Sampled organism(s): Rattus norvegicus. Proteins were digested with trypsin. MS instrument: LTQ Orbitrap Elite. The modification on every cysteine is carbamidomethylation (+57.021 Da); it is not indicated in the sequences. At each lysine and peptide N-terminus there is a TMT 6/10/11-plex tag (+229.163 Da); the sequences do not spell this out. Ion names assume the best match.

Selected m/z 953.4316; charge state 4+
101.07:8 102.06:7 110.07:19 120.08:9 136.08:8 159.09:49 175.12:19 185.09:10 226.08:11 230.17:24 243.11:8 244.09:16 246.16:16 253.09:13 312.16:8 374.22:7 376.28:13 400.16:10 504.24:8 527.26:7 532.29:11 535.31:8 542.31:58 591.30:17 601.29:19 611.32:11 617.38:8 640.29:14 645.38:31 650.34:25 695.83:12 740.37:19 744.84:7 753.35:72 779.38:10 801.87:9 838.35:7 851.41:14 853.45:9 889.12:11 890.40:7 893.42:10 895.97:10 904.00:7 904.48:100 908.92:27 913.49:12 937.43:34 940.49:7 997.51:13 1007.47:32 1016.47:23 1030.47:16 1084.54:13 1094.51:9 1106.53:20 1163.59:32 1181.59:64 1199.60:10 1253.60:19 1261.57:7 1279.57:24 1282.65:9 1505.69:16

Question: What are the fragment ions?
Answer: y1 +R at 175.12, y2 +A at 246.16, y3 +Q at 374.22, y5 +PA at 542.31, y7 +ES(ph) at 838.35, y12 at 1279.57, y12 2+ at 640.29, b3 +SFA at 535.31, b4 +D at 650.34, b5 +E at 779.38, b6 +N at 893.42, b7 +N at 1007.47, b8 +V at 1106.53, b9 +F at 1253.60, b10 2+ +H at 695.83, b11 +D at 1505.69, b11 2+ at 753.35, b12 2+ +P at 801.87, b13 2+ +V at 851.41, b14 2+ +D at 908.92, b15 2+ +G at 937.43, b16 2+ +W at 1030.47, b17 2+ +Q at 1094.51, y6-H3PO4 at 611.32, y7-H3PO4 at 740.37, y8-H3PO4 at 853.45, y9-H3PO4 at 940.49, y10-H3PO4 at 997.51, y11-H3PO4 at 1084.54, y12-H3PO4 at 1181.59, y12-H2O at 1261.57, y12-H3PO4 2+ at 591.30, y13-H3PO4 at 1282.65, b11-NH3 2+ at 744.84, PS internal at 185.09, EN-H2O internal at 226.08, QN internal at 243.11, EN internal at 244.09, HD internal at 253.09, DPV internal at 312.16, FHD internal at 400.16, Imm-Q at 101.07, Imm-E at 102.06, Imm-H at 110.07, Imm-F at 120.08, Imm-W at 159.09, tag ion at 230.17

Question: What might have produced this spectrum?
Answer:
1. SFADENNVFHDPVDGWQNETPSGSLES(ph)PAQAR | secure

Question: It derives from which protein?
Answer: Ankyrin-3 (Ank3, O70511), residues 2431 to 2462 (other genes whose proteins hold it: 1).

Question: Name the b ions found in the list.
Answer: b3, b4, b5, b6, b7, b8, b9, b10, b11, b12, b13, b14, b15, b16 and b17.